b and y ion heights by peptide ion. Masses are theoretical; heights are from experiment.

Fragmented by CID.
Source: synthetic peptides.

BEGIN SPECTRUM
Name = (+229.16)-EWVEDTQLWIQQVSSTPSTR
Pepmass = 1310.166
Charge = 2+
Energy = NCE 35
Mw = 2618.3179
# Ion m/z|abundance|Ion
1975.97|1600|y17
1972.00|300|b14
1884.97|1400|b13
1846.93|1899|y16
1785.90|900|b12
1731.90|7402|y15
1657.84|1400|b11
1630.85|1200|y14
1529.78|2900|b10
1502.80|2900|y13
1416.70|3601|b9
1389.71|6499|y12
1230.62|5698|b8
1203.63|4700|y11
1117.54|4099|b7
1090.55|4500|y10
989.48|1400|b6
988.49|200|y17++
962.49|2100|y9
888.43|10000|b5
834.43|1400|y8
773.40|2500|b4
735.36|3000|y7
648.33|800|y6
644.36|2200|b3
561.30|500|y5
545.78|400|y10++
545.29|2400|b2
460.25|1400|y4
END SPECTRUM

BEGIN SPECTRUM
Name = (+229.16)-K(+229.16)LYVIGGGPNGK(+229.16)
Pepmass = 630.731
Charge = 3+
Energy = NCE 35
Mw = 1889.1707
# Ion m/z|abundance|Ion
1303.76|200|y11
1246.79|700|b8
1190.67|600|y10
1189.77|500|b7
1132.75|600|b6
1075.73|800|b5
1027.61|800|y9
962.64|1300|b4
928.54|2600|y8
863.58|600|b3
815.46|6201|y7
758.44|2600|y6
757.96|400|b11++
729.45|600|b10++
701.41|1700|y5
700.51|400|b2
672.43|200|b9++
644.39|3601|y4
623.90|5698|b8++
595.39|4900|b7++
587.43|500|b1
566.88|5898|b6++
547.34|1400|y3
538.37|10000|b5++
514.31|100|y9++
481.83|8398|b4++
464.77|900|y8++
433.30|2700|y2
432.29|6899|b3++
408.23|500|y7++
379.72|300|y6++
376.28|900|y1
351.21|1600|y5++
322.70|1500|y4++
294.22|500|b1++
END SPECTRUM

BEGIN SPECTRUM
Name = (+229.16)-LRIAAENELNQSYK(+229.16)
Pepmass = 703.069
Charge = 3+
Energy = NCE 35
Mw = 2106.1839
# Ion m/z|abundance|Ion
1353.68|600|y9
1239.73|1500|b9
1224.64|500|y8
1126.64|1801|b8
1110.60|300|y7
997.60|600|b7
981.56|1300|y6
883.56|1000|b6
882.98|200|y13++
868.47|5000|y5
866.46|1801|b13++
804.93|200|y12++
784.93|4700|b12++
754.43|4099|y4
741.42|10000|b11++
683.48|700|b4
677.39|9399|b10++
626.37|9199|y3
620.37|4800|b9++
612.82|200|y8++
612.44|600|b3
563.82|7202|b8++
555.80|400|y7++
539.34|6401|y2
499.36|2100|b2
491.28|400|y6++
442.28|1400|b6++
434.74|100|y5++
377.76|1000|b5++
376.28|3999|y1
343.25|200|b1
342.24|300|b4++
313.69|100|y3++
270.17|100|y2++
250.18|200|b2++
END SPECTRUM

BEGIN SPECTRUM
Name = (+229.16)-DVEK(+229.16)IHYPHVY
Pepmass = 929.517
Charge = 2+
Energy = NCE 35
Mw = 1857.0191
# Ion m/z|abundance|Ion
1513.84|400|y10
1414.77|200|y9
1343.77|6499|b7
1285.73|500|y8
1180.71|3799|b6
1043.65|1899|b5
930.57|300|b4
838.98|10000|b10++
815.38|1200|y6
789.45|9302|b9++
757.42|1700|y10++
720.92|800|b8++
707.89|200|y9++
678.32|700|y5
672.39|4500|b7++
643.37|100|y8++
590.86|2600|b6++
573.31|800|b3
522.33|200|b5++
515.26|2700|y4
444.27|300|b2
418.21|800|y3
345.20|1000|b1
END SPECTRUM

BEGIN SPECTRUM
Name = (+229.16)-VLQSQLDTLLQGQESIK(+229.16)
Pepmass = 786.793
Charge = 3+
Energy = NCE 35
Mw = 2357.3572
# Ion m/z|abundance|Ion
1525.88|274|b12
1468.86|959|b11
1340.80|1233|b10
1244.74|274|y9
1227.71|1918|b9
1131.66|822|y8
1114.63|1096|b8
1018.57|1781|y7
1015.57|411|y16++
1013.58|1370|b7
959.03|411|y15++
898.56|959|b6
895.00|274|y14++
890.51|3972|y6
851.48|274|y13++
833.49|1096|y5
730.91|822|y11++
705.43|2192|y4
673.40|2603|y10++
657.41|1096|b4
622.87|548|y9++
576.39|3835|y3
570.38|548|b3
566.33|685|y8++
509.79|822|y7++
489.36|3562|y2
445.76|411|y6++
442.32|548|b2
417.25|274|y5++
376.28|10000|y1
329.24|685|b1
END SPECTRUM

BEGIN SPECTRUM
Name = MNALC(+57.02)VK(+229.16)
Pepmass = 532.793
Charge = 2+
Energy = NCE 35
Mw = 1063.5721
# Ion m/z|abundance|Ion
819.50|1801|y5
748.46|2700|y4
689.31|1400|b6
635.37|10000|y3
590.24|1300|b5
475.34|5098|y2
467.27|500|y6++
430.21|2200|b4
410.25|400|y5++
376.28|7002|y1
374.73|600|y4++
317.13|3899|b3
246.09|1300|b2
END SPECTRUM

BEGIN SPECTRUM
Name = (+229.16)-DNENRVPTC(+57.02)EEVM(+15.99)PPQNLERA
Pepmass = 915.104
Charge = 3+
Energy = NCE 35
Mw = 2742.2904
# Ion m/z|abundance|Ion
1200.06|100|y20++
1078.51|200|y18++
1071.53|100|y9
1007.46|200|b15++
924.49|500|y8
893.91|10000|y15++
836.89|400|b12++
827.44|100|y7
787.36|700|b11++
722.84|300|b10++
588.28|200|b3
462.75|100|y8++
429.72|100|b5++
345.20|100|b1
END SPECTRUM

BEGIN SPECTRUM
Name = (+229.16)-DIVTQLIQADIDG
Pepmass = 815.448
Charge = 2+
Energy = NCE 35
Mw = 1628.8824
# Ion m/z|abundance|Ion
1326.75|953|b10
1211.72|1667|b9
1172.62|238|y11
1140.68|2500|b8
1073.55|2619|y10
1012.62|10000|b7
972.50|357|y9
899.54|4049|b6
844.44|1190|y8
786.46|3096|b5
731.36|1667|y7
658.40|834|b4
618.27|4049|y6
557.35|5834|b3
490.21|953|y5
458.28|1072|b2
419.18|595|y4
345.20|476|b1
304.15|238|y3
END SPECTRUM

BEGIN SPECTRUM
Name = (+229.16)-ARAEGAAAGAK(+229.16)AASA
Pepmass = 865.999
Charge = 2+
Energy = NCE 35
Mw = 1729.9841
# Ion m/z|abundance|Ion
1430.79|100|y14
1274.69|1801|y13
1203.65|900|y12
1074.61|5098|y11
1055.58|1100|b10
1017.59|400|y10
984.54|700|b9
946.55|900|y9
927.52|1100|b8
875.51|900|y8
856.48|2600|b7
821.48|8501|b14++
804.48|2100|y7
785.45|1200|b6
777.96|6699|b13++
747.46|700|y6
742.44|10000|b12++
715.90|1100|y14++
714.41|400|b5
706.92|6201|b11++
676.42|1600|y5
657.39|4800|b4
637.85|400|y13++
602.33|300|y12++
528.35|800|b3
457.31|1100|b2
428.75|300|b7++
301.21|200|b1
END SPECTRUM

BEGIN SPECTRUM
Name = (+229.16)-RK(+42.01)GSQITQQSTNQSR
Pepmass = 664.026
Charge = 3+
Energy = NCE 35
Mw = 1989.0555
# Ion m/z|abundance|Ion
1298.74|200|b9
1170.68|1000|b8
1162.58|600|y10
1049.50|2900|y9
1042.62|600|b7
948.45|2600|y8
941.57|1200|b6
908.48|3401|b14++
864.96|3000|b13++
828.49|1300|b5
820.39|4700|y7
800.93|3701|b12++
743.91|900|b11++
717.85|200|y13++
700.43|400|b4
693.39|4500|b10++
692.33|5601|y6
649.87|10000|b9++
645.82|200|y11++
613.40|500|b3
605.30|3000|y5
585.84|6602|b8++
581.79|300|y10++
556.38|1801|b2
525.25|300|y9++
521.81|3899|b7++
504.25|1801|y4
474.73|200|y8++
471.29|2900|b6++
414.75|5200|b5++
410.70|200|y7++
390.21|700|y3
386.27|400|b1
350.72|600|b4++
346.67|100|y6++
307.20|400|b3++
278.69|400|b2++
262.15|500|y2
END SPECTRUM

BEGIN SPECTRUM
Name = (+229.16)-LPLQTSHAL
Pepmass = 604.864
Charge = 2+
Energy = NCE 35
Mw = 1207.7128
# Ion m/z|abundance|Ion
869.53|2300|b6
866.47|1100|y8
782.50|800|b5
681.45|700|b4
553.39|300|b3
539.32|10000|b8++
528.28|300|y5
503.80|6099|b7++
427.23|200|y4
343.25|700|b1
340.20|600|y3
END SPECTRUM